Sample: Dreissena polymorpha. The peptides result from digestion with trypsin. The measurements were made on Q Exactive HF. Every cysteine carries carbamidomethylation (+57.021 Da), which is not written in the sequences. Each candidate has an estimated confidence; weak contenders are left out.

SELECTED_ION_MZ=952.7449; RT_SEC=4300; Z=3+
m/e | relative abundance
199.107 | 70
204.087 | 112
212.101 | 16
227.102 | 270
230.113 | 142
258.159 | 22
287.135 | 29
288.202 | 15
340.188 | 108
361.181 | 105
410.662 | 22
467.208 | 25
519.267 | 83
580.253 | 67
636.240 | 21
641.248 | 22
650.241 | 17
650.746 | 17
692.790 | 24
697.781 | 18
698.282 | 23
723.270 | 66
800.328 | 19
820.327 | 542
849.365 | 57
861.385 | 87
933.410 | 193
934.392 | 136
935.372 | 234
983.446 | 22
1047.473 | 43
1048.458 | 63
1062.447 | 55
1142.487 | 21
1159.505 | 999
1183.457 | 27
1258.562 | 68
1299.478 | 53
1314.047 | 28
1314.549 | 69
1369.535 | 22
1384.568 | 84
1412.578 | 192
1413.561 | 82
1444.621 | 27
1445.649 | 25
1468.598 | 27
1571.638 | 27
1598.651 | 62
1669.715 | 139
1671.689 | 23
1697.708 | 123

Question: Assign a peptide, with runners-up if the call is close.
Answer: TQGYDSECRDSIWVPELPSCDADR - 0.99

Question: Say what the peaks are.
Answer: int. PE-28 199.107; b2-18 212.101; int. PE 227.102; b2 230.113; b3 287.135; int. PEL 340.188; y3 361.181; y7^2+ 410.662; y8^2+ 467.208; y10^2+ 580.253; y5 636.240; b11-18^2+ 641.248; b11^2+ 650.241; b11^2+ isotope 650.746; b12-18^2+ 697.781; b12-17^2+ 698.282; y6 723.270; y7 820.327; b14^2+ 849.365; y8 933.410; y9 1062.447; y10-17 1142.487; y10 1159.505; y11 1258.562; b11 1299.478; y22^2+ 1314.047; y22^2+ isotope 1314.549; a12 1384.568; b12 1412.578; b13 1598.651; a14 1669.715; b14 1697.708

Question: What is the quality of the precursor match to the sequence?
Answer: Calc. m/z 952.7448, error +0.1 ppm.